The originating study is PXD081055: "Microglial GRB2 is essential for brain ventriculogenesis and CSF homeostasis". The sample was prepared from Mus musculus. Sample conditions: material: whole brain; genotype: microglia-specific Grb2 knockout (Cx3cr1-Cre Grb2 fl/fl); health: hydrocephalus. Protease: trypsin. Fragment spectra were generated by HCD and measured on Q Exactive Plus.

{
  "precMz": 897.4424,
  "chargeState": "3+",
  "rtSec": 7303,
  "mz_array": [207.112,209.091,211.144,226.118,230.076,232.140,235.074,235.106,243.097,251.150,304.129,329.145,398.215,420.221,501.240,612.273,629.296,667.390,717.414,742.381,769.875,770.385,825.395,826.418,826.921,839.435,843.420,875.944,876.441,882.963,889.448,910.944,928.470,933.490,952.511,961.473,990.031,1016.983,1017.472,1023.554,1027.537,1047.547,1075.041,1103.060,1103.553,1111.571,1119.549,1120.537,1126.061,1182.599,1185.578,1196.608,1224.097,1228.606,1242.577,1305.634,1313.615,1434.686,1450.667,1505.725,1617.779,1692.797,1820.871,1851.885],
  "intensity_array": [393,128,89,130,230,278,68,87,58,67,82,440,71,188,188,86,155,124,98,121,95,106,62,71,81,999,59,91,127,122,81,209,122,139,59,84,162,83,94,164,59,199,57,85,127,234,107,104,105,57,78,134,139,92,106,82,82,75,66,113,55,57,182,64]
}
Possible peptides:
1) SFSM(ox)QDLTLIRDEDALPLQGPDGR | secure, 99%
Modified residues: oxidation on M4
Chemical formula: C114H184N32O41S
Precursor error: +1.3 ppm
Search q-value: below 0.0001
Protein match: Receptor expression-enhancing protein 2 (Reep2, Q8VCD6)
Protein positions: 150-173
Observed mass: 2689.305 Da
Annotated peaks: 207.112 [a2], 211.144 [int. LP], 232.140 [y2], 235.074 [int. SM(ox)], 235.106 [b2], 304.129 [b3-H2O], 420.221 [y8 2+], 501.240 [y5], 612.273 [y6-NH3], 629.296 [y6], 742.381 [y7], 769.875 [y14 2+], 826.418 [y15 2+], 826.921 [y15 2+ isotope], 839.435 [y8], 882.963 [y16 2+], 933.490 [y17 2+], 952.511 [y9], 990.031 [y18 2+], 1023.554 [y10], 1047.547 [y19 2+], 1103.060 [y20-NH3 2+], 1103.553 [y20-NH3 2+ isotope], 1111.571 [y20 2+], 1196.608 [y22-CH4SO 2+], 1228.606 [y22 2+], 1851.885 [b16]